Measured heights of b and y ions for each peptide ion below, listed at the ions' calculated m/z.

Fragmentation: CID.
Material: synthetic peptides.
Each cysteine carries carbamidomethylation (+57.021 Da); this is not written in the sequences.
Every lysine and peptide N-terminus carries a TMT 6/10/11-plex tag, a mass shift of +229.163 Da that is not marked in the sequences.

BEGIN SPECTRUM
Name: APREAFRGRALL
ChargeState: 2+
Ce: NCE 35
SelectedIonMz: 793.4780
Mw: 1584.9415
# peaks
529.346  100.00 = y5
554.361  88.87 = b3
727.931  88.87 = b11++
903.552  62.94 = y8
683.404  55.57 = b4
635.870  51.86 = b9++
643.378  51.86 = y11++
1057.610  44.43 = b7
301.207  40.75 = b1
671.389  37.04 = b10++
754.441  33.33 = b5
472.324  29.64 = y4
1032.595  29.64 = y9
685.447  25.93 = y6
901.509  18.52 = b6
416.761  7.41 = y7++
557.820  7.41 = b8++
832.515  7.41 = y7
1114.632  7.41 = b8
1285.749  7.41 = y11
398.260  3.70 = b2
END SPECTRUM

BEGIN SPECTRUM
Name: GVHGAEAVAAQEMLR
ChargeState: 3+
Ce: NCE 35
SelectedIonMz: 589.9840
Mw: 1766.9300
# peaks
426.232  100.00 = b7++
475.766  43.99 = b8++
818.419  41.99 = y7
511.285  37.99 = b9++
747.382  36.01 = y6
390.714  28.00 = b6++
676.345  20.00 = y5
546.804  18.99 = b10++
675.354  15.00 = b12++
548.286  13.00 = y4
797.416  13.00 = b14++
740.874  12.00 = b13++
741.380  10.00 = y14++
917.487  10.00 = y8
326.192  8.00 = b5++
610.833  8.00 = b11++
290.674  7.00 = b4++
523.319  6.00 = b3
419.243  5.00 = y3
988.524  5.00 = y9
262.163  4.00 = b3++
288.203  3.00 = y2
851.457  3.00 = b7
386.260  2.00 = b2
1117.567  2.00 = y10
175.119  1.00 = y1
459.247  1.00 = y8++
580.340  1.00 = b4
651.378  1.00 = b5
780.420  1.00 = b6
950.526  1.00 = b8
END SPECTRUM

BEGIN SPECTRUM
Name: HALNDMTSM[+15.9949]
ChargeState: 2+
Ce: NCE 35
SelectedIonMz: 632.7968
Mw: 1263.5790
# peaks
600.200  100.00 = y5
1012.508  40.99 = b7
550.274  36.01 = b8++
911.461  29.00 = b6
1099.540  21.00 = b8
253.085  16.00 = y2
780.420  15.00 = b5
390.714  11.00 = b5++
551.350  11.00 = b3
506.758  10.00 = b7++
456.234  9.00 = b6++
354.133  8.00 = y3
665.393  8.00 = b4
485.173  7.00 = y4
714.243  6.00 = y6
438.266  4.00 = b2
367.229  3.00 = b1
898.365  3.00 = y8
827.327  2.00 = y7
END SPECTRUM

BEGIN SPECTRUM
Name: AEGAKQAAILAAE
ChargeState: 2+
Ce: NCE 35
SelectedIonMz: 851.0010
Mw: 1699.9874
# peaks
741.956  100.00 = b11++
706.437  93.99 = b10++
777.474  49.00 = b12++
649.895  43.99 = b9++
593.353  30.00 = b8++
557.835  9.00 = b7++
558.308  9.00 = b4
636.380  6.00 = y11++
522.316  5.00 = b6++
607.869  4.00 = y10++
430.250  3.00 = b2
786.436  3.00 = y8
1114.662  3.00 = b7
1185.699  3.00 = b8
1298.783  3.00 = b9
915.566  2.00 = b5
1043.625  2.00 = b6
1271.752  2.00 = y11
301.207  1.00 = b1
1143.693  1.00 = y9
END SPECTRUM

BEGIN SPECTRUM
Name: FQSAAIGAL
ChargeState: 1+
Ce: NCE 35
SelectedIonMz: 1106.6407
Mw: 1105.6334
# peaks
847.488  100.00 = b6
734.403  79.98 = b5
975.546  64.01 = b8
904.509  37.99 = b7
663.366  29.00 = b4
592.329  11.00 = b3
505.297  10.00 = b2
377.239  3.00 = b1
END SPECTRUM

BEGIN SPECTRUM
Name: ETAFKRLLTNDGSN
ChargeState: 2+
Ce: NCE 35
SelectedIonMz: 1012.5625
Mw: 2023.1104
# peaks
874.509  100.00 = b11++
946.536  9.00 = b13++
816.995  5.00 = b10++
709.450  4.00 = b8++
833.400  4.00 = y8
759.974  3.00 = b9++
989.501  2.00 = y9
903.020  1.00 = b12++
1417.893  1.00 = b8
END SPECTRUM